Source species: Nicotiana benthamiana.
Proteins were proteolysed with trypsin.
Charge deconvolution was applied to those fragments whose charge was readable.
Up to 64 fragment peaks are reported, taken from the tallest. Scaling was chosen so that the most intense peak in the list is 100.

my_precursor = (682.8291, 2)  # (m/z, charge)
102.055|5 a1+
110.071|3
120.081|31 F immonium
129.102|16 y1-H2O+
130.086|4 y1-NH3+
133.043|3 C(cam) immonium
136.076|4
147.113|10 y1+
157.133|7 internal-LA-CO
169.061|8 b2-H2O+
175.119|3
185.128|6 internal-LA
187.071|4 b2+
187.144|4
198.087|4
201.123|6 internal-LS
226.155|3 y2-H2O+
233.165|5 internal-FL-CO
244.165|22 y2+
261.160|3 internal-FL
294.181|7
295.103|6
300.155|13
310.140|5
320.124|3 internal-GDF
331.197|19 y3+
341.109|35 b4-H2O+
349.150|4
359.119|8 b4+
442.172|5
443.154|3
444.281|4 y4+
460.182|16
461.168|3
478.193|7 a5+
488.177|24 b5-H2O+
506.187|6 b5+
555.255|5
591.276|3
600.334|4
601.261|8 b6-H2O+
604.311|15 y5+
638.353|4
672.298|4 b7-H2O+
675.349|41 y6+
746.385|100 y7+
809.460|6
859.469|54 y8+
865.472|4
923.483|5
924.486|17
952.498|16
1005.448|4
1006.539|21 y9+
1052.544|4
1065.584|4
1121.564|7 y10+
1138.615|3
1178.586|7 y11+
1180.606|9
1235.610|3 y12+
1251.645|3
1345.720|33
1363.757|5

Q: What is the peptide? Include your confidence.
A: EGGDFLAAC(+57.02)LSPK (prob. 99%)

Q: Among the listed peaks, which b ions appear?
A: b2, b4 and b5.

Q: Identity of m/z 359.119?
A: m/z 359.119 is b4+: the first 4 residues (EGGD), charge 1+.

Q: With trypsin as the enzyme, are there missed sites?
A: Count: 0.